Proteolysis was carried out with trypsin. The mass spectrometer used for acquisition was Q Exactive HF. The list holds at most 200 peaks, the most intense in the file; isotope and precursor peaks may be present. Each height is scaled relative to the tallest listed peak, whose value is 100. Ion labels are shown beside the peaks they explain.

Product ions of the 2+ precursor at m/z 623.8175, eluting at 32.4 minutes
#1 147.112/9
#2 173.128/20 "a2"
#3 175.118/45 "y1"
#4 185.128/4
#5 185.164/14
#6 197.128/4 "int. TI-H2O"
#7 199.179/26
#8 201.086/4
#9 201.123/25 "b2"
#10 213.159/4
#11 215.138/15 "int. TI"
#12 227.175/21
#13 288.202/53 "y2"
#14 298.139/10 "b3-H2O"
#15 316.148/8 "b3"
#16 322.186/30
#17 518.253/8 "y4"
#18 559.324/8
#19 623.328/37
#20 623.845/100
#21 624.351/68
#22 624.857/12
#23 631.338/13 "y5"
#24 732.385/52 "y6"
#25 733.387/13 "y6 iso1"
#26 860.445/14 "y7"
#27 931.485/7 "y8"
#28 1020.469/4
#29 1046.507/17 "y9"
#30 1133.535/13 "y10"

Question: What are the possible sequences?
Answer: LSDAQTIDDLR, firm

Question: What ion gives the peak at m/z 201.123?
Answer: The signal at m/z 201.123 is annotated b2: the first 2 residues (LS), charge 1+.